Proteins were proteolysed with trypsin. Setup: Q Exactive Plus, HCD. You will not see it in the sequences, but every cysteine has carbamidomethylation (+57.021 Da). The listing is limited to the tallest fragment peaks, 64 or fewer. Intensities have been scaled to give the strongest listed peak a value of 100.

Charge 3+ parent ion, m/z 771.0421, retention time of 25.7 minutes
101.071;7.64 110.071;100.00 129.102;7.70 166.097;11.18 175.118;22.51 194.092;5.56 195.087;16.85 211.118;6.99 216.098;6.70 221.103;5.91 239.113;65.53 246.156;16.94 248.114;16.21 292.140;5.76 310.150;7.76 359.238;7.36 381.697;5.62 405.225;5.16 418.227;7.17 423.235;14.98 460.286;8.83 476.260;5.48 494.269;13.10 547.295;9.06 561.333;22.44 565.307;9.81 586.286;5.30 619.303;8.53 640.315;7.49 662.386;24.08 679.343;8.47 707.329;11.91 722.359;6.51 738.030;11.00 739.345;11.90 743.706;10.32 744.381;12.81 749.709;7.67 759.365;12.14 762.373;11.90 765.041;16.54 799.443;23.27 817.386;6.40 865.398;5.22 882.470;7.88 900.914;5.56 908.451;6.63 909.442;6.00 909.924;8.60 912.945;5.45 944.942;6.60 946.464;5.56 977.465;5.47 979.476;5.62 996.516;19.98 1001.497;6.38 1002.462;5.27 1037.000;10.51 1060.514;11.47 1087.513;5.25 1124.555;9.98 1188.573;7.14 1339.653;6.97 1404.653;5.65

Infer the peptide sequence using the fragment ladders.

The precursor has m/z 771.0421 and charge 3+, which gives a neutral mass of 2310.104 Da.

Take water plus a proton (19.018) as the start and read the y series from the C-terminus:
y1 175.118: +156.100 = R
y2 246.156: +71.038 = A
y3 359.238: +113.082 = L/I
y4 460.286: +101.048 = T
y5 561.333: +101.047 = T
y6 662.386: +101.053 = T
y7 799.443: +137.057 = H
y8 946.464: +147.021 = M(+15.99)
y9 1060.514: +114.050 = N
y10 1188.573: +128.059 = Q
From the final y ion to the whole peptide (MH+): 1122.54 = a gap of unknown composition

In the b series, reading runs from the N-terminus and begins at a proton (1.007):
b2 239.113: +238.106 = perhaps H + T (order unknown)
b3 310.150: +71.037 = A
b4 423.235: +113.085 = L/I
b5 494.269: +71.034 = A
b6 565.307: +71.038 = A
b7 679.343: +114.036 = N
b9 908.451: +229.108 = perhaps Q + T (order unknown)

Between the cleavages of b 908.451 and y 1188.573, by the precursor mass: 215.10 = perhaps N + T, or Q + S (order unknown)

What the steps support is {238.106}ALAAN{229.108}{215.10}QNM(ox)HTTTLAR; they leave the rest open. I and L are not distinguished.

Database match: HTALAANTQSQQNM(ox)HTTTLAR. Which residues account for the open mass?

- HT: calculated 238.107, observed 238.106
- TQ: calculated 229.106, observed 229.108
- SQ: calculated 215.091, observed 215.10
Calculated mass 2310.113 Da; observed 2310.104 Da.

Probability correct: 99%
Fragment ions:
mz,ion
110.07,H immonium
239.11,b(2)
662.39,y(6)
799.44,y(7)
175.12,y(1)
561.33,y(5)
996.52,y(9)-CH4SO
246.16,y(2)
765.04,precursor-H2O^3
423.24,b(4)
494.27,b(5)
1060.51,y(9)
1037.00,y(19)^2
565.31,b(6)
547.30,b(6)-H2O
460.29,y(4)
679.34,b(7)
882.47,y(8)-CH4SO
310.15,b(3)
749.71,precursor-CH4SO^3
101.07,Q immonium
359.24,y(3)
1188.57,y(10)
211.12,a(2)
216.10,internal-NT
908.45,b(9)
944.94,y(17)^2
1001.50,y(18)^2
909.44,y(16)^2
221.10,b(2)-H2O
292.14,b(3)-H2O
381.70,b(8)-H2O^2
900.91,y(16)-NH3^2
946.46,y(8)
476.26,b(5)-H2O
977.47,b(10)-H2O
912.95,y(17)-CH4SO^2
586.29,y(10)-NH3^2
1087.51,y(20)^2
865.40,y(15)-NH3^2
405.23,b(4)-H2O